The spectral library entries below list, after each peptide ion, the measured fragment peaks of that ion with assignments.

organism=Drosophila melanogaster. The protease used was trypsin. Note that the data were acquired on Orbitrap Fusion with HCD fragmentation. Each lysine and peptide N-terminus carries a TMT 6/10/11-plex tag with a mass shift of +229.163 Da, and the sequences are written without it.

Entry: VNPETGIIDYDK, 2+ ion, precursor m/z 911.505
1665.880; 62
1664.878; 47
1663.877; 11
1647.861; 14
1593.844; 12
1505.744; 11
1494.774; 43 = y11 M+1
1493.771; 27 = y11
1477.749; 14 = y11-17 M+1
1476.757; 12 = y11-17
1465.749; 12
1447.737; 45 = b11 M+1
1446.734; 27 = b11
1380.731; 113 = y10 M+1
1379.728; 82 = y10
1362.720; 13
1332.710; 10
1283.678; 17 = y9 M+1
1282.675; 13 = y9
1222.603; 14
1169.646; 93 = b9 M+1
1168.643; 84 = b9
1153.632; 74 = y8
1054.625; 31
1052.584; 81 = y7
1004.459; 13
995.563; 30 = y6
940.531; 100 = b7
913.540; 39
902.999; 33 = precursor-17(2+)
902.500; 10 = precursor-18(2+)
889.994; 11
882.479; 147 = y5
827.448; 130 = b6
809.437; 13 = b6-18
770.427; 56 = b5
769.394; 174 = y4
742.431; 32 = a5
726.400; 13
726.367; 22
669.378; 144 = b4
654.367; 375 = y3
652.351; 11 = b4-17
641.383; 65 = a4
612.300; 24
611.341; 16 = internal PETGII
595.272; 14
584.305; 21
540.335; 28 = b3
499.215; 21
498.257; 38 = internal PETGI
491.303; 107 = y2
482.189; 17
481.205; 14
474.277; 12 = y2-17
470.261; 39
464.178; 16
444.266; 16
443.282; 520 = b2
442.194; 12 = internal NPET
415.287; 116 = a2
399.292; 23
398.260; 18
385.172; 33 = internal PETG
376.276; 635 = y1
359.249; 14 = y1-17
346.265; 20
341.146; 24 = internal NPE
331.254; 10
330.270; 17
329.239; 416 = b1
328.255; 18
328.151; 26 = internal PET
324.119; 18
313.244; 19
307.092; 11
301.244; 330 = a1
272.161; 15 = internal TGI
248.181; 14
230.170; 999 = whole tag
229.186; 13
229.167; 16
227.103; 32 = internal PE
212.103; 23 = internal NP
199.108; 15 = internal PE-28
195.077; 17
188.160; 54
186.153; 29
176.160; 52
175.156; 21
173.150; 22
Assignment confidence: 99%

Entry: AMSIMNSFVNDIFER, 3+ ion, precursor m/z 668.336
1240.599; 52 = y10
1223.576; 20 = y10-17
1126.556; 76 = y9
1111.551; 20 = b8
1094.526; 22 = b8-17
1093.540; 13 = b8-18
1083.557; 16 = a8
1066.529; 39
1039.523; 128 = y8
964.482; 135 = b7
946.471; 171 = b7-18
936.487; 42 = a7
903.424; 17
892.455; 446 = y7
877.450; 181 = b6
875.428; 36 = y7-17
849.455; 26 = a6
804.354; 42
793.386; 558 = y6
780.433; 24
776.359; 83 = y6-17
775.376; 11 = y6-18
763.406; 488 = b5
762.404; 11
735.411; 40 = a5
679.343; 164 = y5
662.315; 21 = y5-17
632.365; 999 = b4
631.359; 24
614.355; 168 = b4-18
604.370; 246 = a4
602.355; 17
586.360; 33
564.315; 460 = y4
547.289; 19 = y4-17
533.767; 19
533.277; 14
519.280; 776 = b3
518.278; 21
501.270; 149 = b3-18
491.286; 82 = a3
490.230; 16 = internal NDIF
489.270; 15
482.744; 55
476.215; 29 = internal FVND
473.739; 81
451.230; 190 = y3
442.230; 14 = internal VNDI
435.170; 27
434.204; 106 = y3-17
432.248; 188 = b2
417.160; 12
416.193; 31
414.235; 14 = b2-18
404.253; 27 = a2
397.209; 21
382.206; 13
349.151; 28 = internal NSF
343.161; 81 = internal NDI
333.123; 19 = internal MNS
331.140; 17 = internal NSF-18
329.146; 96 = internal VND
316.096; 19
315.166; 14
315.112; 61 = internal MNS-18
304.162; 62 = y2
304.129; 45
303.145; 27
301.208; 102 = b1
298.086; 18
287.135; 50 = y2-17
277.118; 53 = internal FE
273.213; 29 = a1
269.125; 35
261.160; 14 = internal IF
259.652; 21
258.124; 12
249.124; 29 = internal FE-28
247.144; 20 = internal FV
246.091; 89 = internal MN
235.108; 34 = internal SF
233.165; 15 = internal IF-28
230.170; 50 = whole tag
230.077; 77 = internal ND
229.118; 12 = internal DI
229.064; 14
219.149; 57 = internal FV-28
214.119; 21 = internal VN
207.113; 77 = internal SF-28
202.083; 68 = internal NS
201.124; 16 = internal SI
201.070; 13
189.103; 16
184.072; 80 = internal NS-18
175.119; 243 = y1
174.088; 24 = internal NS-28
172.076; 12
157.061; 30
156.077; 16
120.081; 426 = imm F
Assignment confidence: 99%